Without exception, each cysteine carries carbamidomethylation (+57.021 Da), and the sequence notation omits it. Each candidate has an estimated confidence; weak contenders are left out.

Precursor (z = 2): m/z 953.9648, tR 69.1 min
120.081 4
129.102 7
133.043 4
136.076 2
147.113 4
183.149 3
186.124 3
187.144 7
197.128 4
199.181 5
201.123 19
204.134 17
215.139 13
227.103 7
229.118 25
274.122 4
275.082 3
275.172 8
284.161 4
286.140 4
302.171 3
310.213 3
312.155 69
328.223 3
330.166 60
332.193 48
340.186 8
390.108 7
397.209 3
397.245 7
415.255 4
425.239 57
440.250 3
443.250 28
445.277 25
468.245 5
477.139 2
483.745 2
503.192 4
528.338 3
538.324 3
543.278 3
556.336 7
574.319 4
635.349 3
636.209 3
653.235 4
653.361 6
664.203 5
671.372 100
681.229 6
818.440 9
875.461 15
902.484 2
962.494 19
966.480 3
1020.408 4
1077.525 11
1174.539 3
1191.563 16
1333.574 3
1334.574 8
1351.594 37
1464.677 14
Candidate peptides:
- DLTLICNDSGFPEIGAGK | very high, 99%
Mods: only the fixed ones
Chemical formula: C82H131N21O29S
Precursor error: +0.4 ppm
Intensity explained: 92%
Cleavages seen: 16 of 17
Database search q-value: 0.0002
Residues the ladder does not order: D1-L2
Annotated peaks: 671.372 = y7 | 312.155 = b3-H2O | 330.166 = b3 | 425.239 = b4-H2O | 332.193 = y4 | 1351.594 = y13 | 443.250 = b4 | 445.277 = y5 | 229.118 = b2 | 201.123 = a2 | 962.494 = y10 | 204.134 = y2 | 1191.563 = y12 | 875.461 = y9 | 1464.677 = y14 | 215.139 = internal LT | 1077.525 = y11 | 818.440 = y8 | 275.172 = y3 | 340.186 = internal PEI | 1334.574 = y13-NH3 | 187.144 = internal LT-CO | 556.336 = b5 | 227.103 = internal PE | 129.102 = y1-H2O | 390.108 = internal CND | 653.361 = y7-H2O | 468.245 = internal PEIGA | 147.113 = y1 | 197.128 = internal LT-H2O | 415.255 = a4 | 120.081 = immonium F | 274.122 = internal IC | 503.192 = internal ICND | 133.043 = immonium C(cam) | 574.319 = y6 | 186.124 = y2-H2O | 310.213 = internal LTL-H2O | 1333.574 = y13-H2O | 538.324 = b5-H2O | 275.082 = internal CN | 397.209 = internal PEIG | 528.338 = a5 | 302.171 = a3 | 1174.539 = y12-NH3 | 328.223 = internal LTL | 477.139 = internal CNDS

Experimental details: The peptides come from proteins digested with trypsin. Acquisition: HCD on Orbitrap Exploris 480.